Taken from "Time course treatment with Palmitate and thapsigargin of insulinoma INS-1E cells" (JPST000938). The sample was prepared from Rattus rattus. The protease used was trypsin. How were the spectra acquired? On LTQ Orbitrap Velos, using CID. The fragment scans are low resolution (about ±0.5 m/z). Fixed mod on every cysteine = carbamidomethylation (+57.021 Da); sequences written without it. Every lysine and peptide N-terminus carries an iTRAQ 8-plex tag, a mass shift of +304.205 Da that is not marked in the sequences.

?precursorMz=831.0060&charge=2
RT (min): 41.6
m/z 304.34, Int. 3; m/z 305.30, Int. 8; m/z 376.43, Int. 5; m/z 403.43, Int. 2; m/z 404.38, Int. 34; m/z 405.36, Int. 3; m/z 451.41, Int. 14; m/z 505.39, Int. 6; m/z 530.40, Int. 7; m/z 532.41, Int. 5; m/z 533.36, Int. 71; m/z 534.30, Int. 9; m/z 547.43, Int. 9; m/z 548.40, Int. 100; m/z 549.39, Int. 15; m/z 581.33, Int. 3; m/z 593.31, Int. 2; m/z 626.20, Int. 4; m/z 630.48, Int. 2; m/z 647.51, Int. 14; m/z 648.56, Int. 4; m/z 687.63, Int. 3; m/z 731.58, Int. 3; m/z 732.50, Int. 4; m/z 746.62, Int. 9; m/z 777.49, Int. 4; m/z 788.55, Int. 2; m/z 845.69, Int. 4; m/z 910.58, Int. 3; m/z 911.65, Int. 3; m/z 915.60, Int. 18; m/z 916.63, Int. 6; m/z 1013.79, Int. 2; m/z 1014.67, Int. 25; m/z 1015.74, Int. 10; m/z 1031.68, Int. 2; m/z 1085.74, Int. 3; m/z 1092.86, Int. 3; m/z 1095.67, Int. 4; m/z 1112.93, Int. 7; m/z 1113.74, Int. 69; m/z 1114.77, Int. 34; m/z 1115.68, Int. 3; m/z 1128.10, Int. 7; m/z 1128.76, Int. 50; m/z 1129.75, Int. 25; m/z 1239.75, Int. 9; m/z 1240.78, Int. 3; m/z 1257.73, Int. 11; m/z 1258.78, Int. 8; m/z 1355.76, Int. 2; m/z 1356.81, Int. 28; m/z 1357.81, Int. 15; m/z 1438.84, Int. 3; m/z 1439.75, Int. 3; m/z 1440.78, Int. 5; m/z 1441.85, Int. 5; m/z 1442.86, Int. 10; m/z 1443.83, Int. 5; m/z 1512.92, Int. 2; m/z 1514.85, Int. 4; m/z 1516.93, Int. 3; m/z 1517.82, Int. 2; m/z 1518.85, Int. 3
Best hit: VEPGEVVVPK
Assignment confidence: 0.99
Not ruled out: none found
Theoretical neutral mass: 1660.0021 Da
Precursor mass error: -2.8 ppm
Explained intensity: 77%
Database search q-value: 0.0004
From protein: Poly [ADP-ribose] polymerase 1 (Parp1, P27008)
Neutral mass: 1659.997 Da
Interpreted peaks:
ion	m/z
a1	376.43
b1	404.38
b1 13C	405.36
y1	451.41
a2	505.39
y2-18	530.40
b2	533.36
b2 13C	534.30
y2	548.40
y2 13C	549.39
y3	647.51
y3 13C	648.56
y4	746.62
a5	788.55
y5	845.69
b6	915.60
b6 13C	916.63
y7-18	1013.79
b7	1014.67
b7 13C	1015.74
y7	1031.68
a8	1085.74
b8-18	1095.67
b8	1113.74
b8 13C	1114.77
y8	1128.76
y8 13C	1129.75
y9-18	1239.75
y9	1257.73
y9 13C	1258.78